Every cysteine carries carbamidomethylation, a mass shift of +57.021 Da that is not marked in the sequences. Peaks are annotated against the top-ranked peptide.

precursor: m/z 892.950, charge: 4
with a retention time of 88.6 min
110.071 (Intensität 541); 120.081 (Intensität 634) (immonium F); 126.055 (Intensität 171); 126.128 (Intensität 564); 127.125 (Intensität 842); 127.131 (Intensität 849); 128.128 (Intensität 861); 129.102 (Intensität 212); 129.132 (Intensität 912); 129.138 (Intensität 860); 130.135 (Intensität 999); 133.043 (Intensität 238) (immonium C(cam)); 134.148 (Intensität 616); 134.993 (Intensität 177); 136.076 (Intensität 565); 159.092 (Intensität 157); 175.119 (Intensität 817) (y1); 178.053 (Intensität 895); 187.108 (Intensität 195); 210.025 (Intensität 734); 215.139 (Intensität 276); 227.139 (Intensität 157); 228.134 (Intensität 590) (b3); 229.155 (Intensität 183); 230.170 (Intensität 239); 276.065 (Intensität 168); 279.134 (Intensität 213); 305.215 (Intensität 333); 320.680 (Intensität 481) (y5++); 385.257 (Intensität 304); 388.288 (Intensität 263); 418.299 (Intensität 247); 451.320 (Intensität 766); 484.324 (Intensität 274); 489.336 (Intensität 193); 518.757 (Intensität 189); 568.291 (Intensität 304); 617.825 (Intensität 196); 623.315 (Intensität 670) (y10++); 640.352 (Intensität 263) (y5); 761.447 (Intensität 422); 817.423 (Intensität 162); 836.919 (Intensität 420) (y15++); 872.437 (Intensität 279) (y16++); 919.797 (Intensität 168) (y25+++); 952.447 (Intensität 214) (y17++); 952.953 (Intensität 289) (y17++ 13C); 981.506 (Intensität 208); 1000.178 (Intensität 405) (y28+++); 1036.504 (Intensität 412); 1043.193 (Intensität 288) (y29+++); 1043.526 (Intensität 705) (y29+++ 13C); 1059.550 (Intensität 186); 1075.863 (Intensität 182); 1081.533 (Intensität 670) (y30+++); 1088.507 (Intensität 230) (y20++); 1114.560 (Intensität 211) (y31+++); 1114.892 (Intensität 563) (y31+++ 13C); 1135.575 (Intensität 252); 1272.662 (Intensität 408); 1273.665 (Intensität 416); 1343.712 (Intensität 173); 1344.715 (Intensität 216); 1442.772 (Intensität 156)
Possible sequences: {"GGIVDEGALLRALQSGQCAGAALDVFTEEPPRDR": "very likely"}
Modified residues: only the fixed ones | Theoretical neutral mass: 3567.7740 Da | Explained intensity: 32% | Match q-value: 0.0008 | From protein: D-3-phosphoglycerate dehydrogenase (Phgdh, Q61753) | Protein positions: 237-270 | Taxon: Mus musculus | Measured neutral mass: 3567.771 Da | Order not fixed by the main ion series: G1-I3, G7-L9, L10-Q14, S15-Q17, G20-D24, V25-E29, P30-D33

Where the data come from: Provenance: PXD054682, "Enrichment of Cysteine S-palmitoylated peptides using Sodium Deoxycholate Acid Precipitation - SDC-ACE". The study's record names Acyrthosiphon pisum and Mus musculus. Sample details: material: tissue membrane protein fraction (pooled TMT mix of six tissues); tmt channels: kidney, heart, brain, liver, brown adipose tissue, white adipose tissue (2 replicates each), tissue mixture; extract: SDC-ACE enriched de-palmitoylated peptides; method: TMTpro labelling, high pH RP fractionation, Orbitrap Exploris 480, HCD; fraction: high pH fraction 03. For digestion, trypsin was used. Acquired with HCD fragmentation.